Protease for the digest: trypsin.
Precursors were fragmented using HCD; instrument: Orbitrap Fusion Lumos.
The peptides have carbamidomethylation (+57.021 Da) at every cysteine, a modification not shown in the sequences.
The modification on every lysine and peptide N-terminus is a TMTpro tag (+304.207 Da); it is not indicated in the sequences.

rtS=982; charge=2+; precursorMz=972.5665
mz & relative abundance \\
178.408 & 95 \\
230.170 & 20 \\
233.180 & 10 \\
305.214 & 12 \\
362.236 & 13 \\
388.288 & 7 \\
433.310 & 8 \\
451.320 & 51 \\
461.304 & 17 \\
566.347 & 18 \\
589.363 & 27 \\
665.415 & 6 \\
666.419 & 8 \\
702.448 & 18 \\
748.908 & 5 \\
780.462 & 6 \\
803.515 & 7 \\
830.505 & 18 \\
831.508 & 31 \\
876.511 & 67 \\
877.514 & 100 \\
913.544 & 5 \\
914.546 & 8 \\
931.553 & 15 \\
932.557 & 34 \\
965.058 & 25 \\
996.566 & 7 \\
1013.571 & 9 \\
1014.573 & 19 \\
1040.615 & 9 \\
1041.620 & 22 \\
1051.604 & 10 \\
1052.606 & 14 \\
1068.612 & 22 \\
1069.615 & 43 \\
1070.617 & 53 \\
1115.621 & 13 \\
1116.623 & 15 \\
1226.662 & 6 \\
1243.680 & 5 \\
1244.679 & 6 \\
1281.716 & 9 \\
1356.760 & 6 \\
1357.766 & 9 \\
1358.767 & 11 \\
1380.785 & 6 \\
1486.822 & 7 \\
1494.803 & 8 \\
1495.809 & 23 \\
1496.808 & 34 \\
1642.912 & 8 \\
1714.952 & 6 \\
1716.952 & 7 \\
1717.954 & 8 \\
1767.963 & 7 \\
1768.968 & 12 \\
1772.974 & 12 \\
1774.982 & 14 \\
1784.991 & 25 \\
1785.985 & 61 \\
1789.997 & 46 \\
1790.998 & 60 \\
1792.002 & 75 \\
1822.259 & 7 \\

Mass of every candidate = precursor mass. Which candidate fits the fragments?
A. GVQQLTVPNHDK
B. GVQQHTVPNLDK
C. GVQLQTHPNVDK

C
Matched b and y ions by option: 8 for A, 5 for B and 12 for C.

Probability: 0.99
Marked peaks: 305.214 is intact tag | 362.236 is b1 | 433.310 is a2 | 451.320 is y1 | 461.304 is b2 | 566.347 is y2 | 589.363 is b3 | 665.415 is y3 | 702.448 is b4 | 830.505 is b5 | 876.511 is y5 | 913.544 is b6-H2O | 931.553 is b6 | 1013.571 is y6 | 1040.615 is a7 | 1068.612 is b7